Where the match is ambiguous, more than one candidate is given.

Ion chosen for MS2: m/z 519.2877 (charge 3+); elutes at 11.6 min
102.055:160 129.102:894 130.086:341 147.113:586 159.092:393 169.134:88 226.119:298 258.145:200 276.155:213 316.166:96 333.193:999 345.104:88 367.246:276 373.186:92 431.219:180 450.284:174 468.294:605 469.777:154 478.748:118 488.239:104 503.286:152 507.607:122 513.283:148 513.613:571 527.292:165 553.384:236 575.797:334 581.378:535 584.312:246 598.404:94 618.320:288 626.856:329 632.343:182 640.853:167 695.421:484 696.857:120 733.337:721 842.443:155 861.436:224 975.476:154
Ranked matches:
* RPITLNKDDNIEK (near certain, 99%)
Formula: C66H114N20O23; Matched intensity: 73%; Backbone bonds with an ion: 10 of 12; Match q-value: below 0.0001; Protein: CBS domain-containing protein (MMP0278, Q6M0J2); Location: 10-22; Observed mass: 1554.841 Da; Order not shown by the fragments: R1-I3
Fragment annotation: 102.055 imm. E, 129.102 y1-H2O, 130.086 y1-NH3, 147.113 y1, 258.145 y2-H2O, 276.155 y2, 345.104 internal-DDN, 367.246 b3, 431.219 y7 2+, 450.284 b4-H2O, 468.294 b4, 469.777 b8 2+, 488.239 y8 2+, 503.286 y4, 513.283 precursor-H2O 3+, 513.613 precursor-NH3 3+, 527.292 b9 2+, 553.384 a5, 575.797 b10-NH3 2+, 581.378 b5, 584.312 b10 2+, 632.343 b11-NH3 2+, 640.853 b11 2+, 695.421 b6, 696.857 b12-NH3 2+, 733.337 y6, 861.436 y7, 975.476 y8

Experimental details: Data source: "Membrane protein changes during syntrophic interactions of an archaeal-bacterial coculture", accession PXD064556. Organisms in this study: Nitratidesulfovibrio vulgaris str. Hildenborough and Methanococcus maripaludis S2. Experimental condition: treatment: monoculture; material: whole cells; medium: CCMA medium, anaerobic, 37 °C; time: stationary phase. The sample was digested using trypsin. Instrument used: Orbitrap Exploris 480. Fragmentation used: HCD.